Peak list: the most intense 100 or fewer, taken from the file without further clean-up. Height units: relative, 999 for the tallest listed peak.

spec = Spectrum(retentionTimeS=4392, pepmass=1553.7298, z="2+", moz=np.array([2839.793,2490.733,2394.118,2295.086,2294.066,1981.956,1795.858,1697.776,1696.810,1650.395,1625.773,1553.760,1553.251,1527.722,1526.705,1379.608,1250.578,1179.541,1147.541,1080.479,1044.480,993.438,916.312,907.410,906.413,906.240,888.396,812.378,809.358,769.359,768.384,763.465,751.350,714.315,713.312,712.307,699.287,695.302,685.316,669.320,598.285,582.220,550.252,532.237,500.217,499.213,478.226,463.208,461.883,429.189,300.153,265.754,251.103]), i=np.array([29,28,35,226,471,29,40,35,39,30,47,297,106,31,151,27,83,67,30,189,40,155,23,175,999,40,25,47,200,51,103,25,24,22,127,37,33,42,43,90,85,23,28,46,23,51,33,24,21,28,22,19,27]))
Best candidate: SYIEGYVPSQADVAVFEAVSSPPPADLC(+57.02)H via the M+1 peak, probable, 90%
Elemental formula: C139H205N33O46S
Calculated mass: 3104.4437 Da
Explained intensity: 77%
Bonds covered: 18 of 28
From protein: Elongation factor 1-beta (EEF1B2, P24534)
Location: 23-51
Taxon: Homo sapiens
Precursor neutral mass: 3105.445 Da (M+1 peak)
Residues the ladder does not order: S1-Y2, I3-G5, P8-Q10, A11-D12, P24-D26, L27-H29
Identified fragments:
ion	m/z
y3	429.189
y6	712.307
y7	809.358
y8	906.413
y9	993.438
y10	1080.479
y11	1179.541
y12	1250.578
y13	1379.608
y14	1526.705
y15	1625.773
y16	1696.810
y17	1795.858
y19	1981.956
y22	2294.066
y22++	1147.541
b2	251.103
b5	550.252
b6	713.312
b7	812.378
b23	2394.118
y8-H2O	888.396
b5-H2O	532.237
b6-H2O	695.302
a6	685.316
int(IEG)	300.153
int(PPPAD)	478.226
int(PSQAD)	499.213
int(PSQADV)	598.285
int(PSQAD) iso1	500.217
b6 iso1	714.315
y8 iso1	907.410
y22 iso1	2295.086

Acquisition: Organism: Homo sapiens. Sample details: strain: HCA2-hTert; material: primary fibroblasts; genotype: ATG7 knockout; treatment: heavy SILAC labeling (13C6 Arg, 13C6 Lys); time: 6 days of labeling; medium: SILAC MEM with 15% dialyzed FBS; setting: confluent quiescent culture. These are HCD spectra.